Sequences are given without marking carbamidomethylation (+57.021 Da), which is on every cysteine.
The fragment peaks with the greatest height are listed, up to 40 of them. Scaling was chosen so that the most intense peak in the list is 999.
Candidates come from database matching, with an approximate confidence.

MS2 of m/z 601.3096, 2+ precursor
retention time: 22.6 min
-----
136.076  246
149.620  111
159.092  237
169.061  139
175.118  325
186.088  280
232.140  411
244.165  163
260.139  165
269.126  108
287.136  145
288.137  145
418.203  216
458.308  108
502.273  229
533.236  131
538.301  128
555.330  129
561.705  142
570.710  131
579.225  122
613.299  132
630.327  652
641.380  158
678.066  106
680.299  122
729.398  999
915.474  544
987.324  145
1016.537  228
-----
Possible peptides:
1) ANTWVQNNVR (confident)
Calculated mass: 1200.6000 Da
Explained intensity: 58%
Cleavages seen: 6 of 9
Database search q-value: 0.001
Neutral mass: 1200.605 Da
Peptide ends: one end was not made by the enzyme
Stretches of unproven order: A1-N2, N7-V9
Peak identities:
Imm-W: 159.092
b2-17: 169.061
y1: 175.118
b2: 186.088
b3-18: 269.126
b3: 287.136
y4: 502.273
y5-17: 613.299
y5: 630.327
y6: 729.398
y7: 915.474
y8: 1016.537

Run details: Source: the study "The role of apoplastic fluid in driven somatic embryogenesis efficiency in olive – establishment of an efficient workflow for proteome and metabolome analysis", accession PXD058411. Sample: Olea europaea subsp. europaea. Experimental condition: strain: cultivar Galega vulgar, embryogenic line; material: conditioned culture medium (secretome). The digest was prepared with trypsin. Spectra from Orbitrap Exploris 240.